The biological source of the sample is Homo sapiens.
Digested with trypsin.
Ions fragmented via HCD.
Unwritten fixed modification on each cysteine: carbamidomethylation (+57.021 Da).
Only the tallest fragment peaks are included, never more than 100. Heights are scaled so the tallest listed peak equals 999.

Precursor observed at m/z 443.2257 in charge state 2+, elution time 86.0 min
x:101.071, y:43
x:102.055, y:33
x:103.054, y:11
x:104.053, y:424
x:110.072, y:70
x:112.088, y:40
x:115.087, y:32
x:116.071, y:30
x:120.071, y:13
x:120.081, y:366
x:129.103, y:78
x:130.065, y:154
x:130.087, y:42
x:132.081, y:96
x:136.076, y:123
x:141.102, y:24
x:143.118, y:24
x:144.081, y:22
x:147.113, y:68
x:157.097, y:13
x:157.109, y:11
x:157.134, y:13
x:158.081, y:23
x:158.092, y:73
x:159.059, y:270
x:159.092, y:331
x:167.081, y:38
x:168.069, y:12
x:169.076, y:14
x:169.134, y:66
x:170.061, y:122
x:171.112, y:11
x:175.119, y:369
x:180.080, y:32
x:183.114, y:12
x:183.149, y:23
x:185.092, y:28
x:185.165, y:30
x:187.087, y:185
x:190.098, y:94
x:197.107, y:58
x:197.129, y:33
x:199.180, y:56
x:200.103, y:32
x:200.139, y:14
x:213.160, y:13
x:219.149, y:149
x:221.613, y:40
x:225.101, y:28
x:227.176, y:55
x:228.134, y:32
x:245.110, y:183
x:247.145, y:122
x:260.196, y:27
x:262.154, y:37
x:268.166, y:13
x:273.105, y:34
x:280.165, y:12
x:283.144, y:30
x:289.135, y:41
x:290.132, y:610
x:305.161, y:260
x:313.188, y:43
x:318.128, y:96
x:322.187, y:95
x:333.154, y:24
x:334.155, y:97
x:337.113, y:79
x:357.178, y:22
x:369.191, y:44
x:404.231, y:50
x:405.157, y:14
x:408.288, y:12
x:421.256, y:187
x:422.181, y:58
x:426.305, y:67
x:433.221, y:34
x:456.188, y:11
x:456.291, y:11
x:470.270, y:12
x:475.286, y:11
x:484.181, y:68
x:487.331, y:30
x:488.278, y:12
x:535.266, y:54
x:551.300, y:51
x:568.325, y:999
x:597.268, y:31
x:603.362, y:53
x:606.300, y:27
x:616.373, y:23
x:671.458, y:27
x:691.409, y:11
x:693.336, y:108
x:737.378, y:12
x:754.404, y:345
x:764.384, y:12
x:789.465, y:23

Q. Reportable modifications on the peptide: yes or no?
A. No modifications to list.

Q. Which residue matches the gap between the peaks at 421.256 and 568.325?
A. The spacing of 147.069 matches phenylalanine (F), whose residue mass is 147.068.

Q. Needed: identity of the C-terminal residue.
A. Arginine (R)

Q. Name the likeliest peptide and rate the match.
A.
1. MWFVFR - high

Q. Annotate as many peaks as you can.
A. 104.053: imm(M) | 112.088: imm(R-NH3) | 120.081: imm(F) | 157.109: y1-H2O | 158.092: y1-NH3 | 159.092: imm(W) | 175.119: y1 | 219.149: internal-FV-CO | 247.145: internal-FV | 290.132: a2 | 305.161: y2-NH3 | 318.128: b2 | 322.187: y2 | 334.155: internal-WF | 369.191: y5-NH3^2 | 404.231: y3-NH3 | 421.256: y3 | 433.221: internal-WFV | 551.300: y4-NH3 | 568.325: y4 | 737.378: y5-NH3 | 754.404: y5

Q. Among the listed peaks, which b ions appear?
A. b2.

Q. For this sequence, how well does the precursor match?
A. That is an error of +0.1 ppm, since the calculated m/z is 443.2256.

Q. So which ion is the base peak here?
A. m/z 568.325: y4, the last 4 residues (FVFR), charge 1+.